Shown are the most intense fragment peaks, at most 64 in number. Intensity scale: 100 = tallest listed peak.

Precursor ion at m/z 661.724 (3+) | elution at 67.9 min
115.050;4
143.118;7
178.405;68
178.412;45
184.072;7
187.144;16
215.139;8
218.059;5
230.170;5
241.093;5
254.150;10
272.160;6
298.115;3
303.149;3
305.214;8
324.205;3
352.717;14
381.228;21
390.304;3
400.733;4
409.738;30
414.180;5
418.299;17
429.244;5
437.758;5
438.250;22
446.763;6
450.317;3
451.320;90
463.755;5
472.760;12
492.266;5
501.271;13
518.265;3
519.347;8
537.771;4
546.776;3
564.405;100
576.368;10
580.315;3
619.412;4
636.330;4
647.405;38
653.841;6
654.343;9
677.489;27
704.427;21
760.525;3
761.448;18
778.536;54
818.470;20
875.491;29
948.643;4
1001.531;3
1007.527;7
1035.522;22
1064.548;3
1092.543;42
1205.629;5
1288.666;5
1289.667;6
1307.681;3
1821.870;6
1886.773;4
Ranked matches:
  (+304.21)-LTGAGGGGC(+57.02)GITLLK(+304.21) (0.99)
Modified residues: a TMTpro tag on the N-terminus, carbamidomethylation on C9 and a TMTpro tag on K15
Elemental formula: C74[13C]14H153N19[15N]4O25S
Share of listed intensity explained: 63%
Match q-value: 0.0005
Protein match: Mevalonate kinase (MVK, Q03426)
Residues: 331-345
Protein's organism: Homo sapiens
Neutral mass: 1982.150 Da
Stretches of unproven order: none
Fragment ions:
int GG 115.050
int IT-CO 187.144
int IT 215.139
int GC(+57.02) 218.059
int GIT-H2O 254.150
int GIT 272.160
intact tag 305.214
a1 390.304
b1 418.299
y1 451.320
b2 519.347
y2 564.405
b3 576.368
a4 619.412
b4 647.405
y3 677.489
b5 704.427
y4-H2O 760.525
b6 761.448
y4 778.536
b7 818.470
b8 875.491
y6 948.643
a9 1007.527
b9 1035.522
a10 1064.548
b10 1092.543
b11 1205.629
b12-H2O 1288.666
b12-H2O iso1 1289.667

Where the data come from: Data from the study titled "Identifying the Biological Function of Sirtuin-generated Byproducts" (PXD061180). Organism: Homo sapiens. The sample: strain: HCT116; material: cell lysate; extract: soluble fraction after 48-58 °C heat gradient; multiplexed treatments: water control, O-acetyl-ADP-ribose, ADP-ribose, nicotinamide, NAD, AMP (1 mM each). Digest: trypsin. The spectra come from Orbitrap Fusion Lumos, and fragmentation was by HCD.